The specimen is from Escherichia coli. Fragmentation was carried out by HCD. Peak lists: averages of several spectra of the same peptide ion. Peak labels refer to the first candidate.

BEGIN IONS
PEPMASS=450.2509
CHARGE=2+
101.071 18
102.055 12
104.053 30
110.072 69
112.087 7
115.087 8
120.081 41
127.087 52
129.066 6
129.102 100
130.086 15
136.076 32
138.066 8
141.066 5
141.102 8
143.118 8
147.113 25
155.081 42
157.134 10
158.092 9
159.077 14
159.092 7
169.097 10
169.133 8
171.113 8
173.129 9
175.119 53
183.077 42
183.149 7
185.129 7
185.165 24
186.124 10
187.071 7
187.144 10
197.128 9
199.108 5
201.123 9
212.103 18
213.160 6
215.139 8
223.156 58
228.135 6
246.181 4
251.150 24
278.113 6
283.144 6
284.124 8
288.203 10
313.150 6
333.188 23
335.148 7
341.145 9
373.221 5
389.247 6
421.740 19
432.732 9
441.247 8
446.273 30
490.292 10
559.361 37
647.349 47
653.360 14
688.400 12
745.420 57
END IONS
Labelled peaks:
175.12: y1
333.19: y3
446.27: y4
559.36: y5
688.40: y6
745.42: y7
421.74: y8++
155.08: b2
212.10: b3
341.15: b4
158.09: y1-NH3
127.09: a2
313.15: a4
441.25: parent-H2O++
284.12: internal PGE
102.06: immonium E
112.09: immonium R-NH3
What it could be:
1. GPGELLGTR	0.99
Share of listed intensity explained: 34%; Cleavages seen: 7 of 8; From protein: ATP-dependent DNA helicase RecG (recG, P24230); Protein's organism: Escherichia coli; Residues the ladder does not order: G7-T8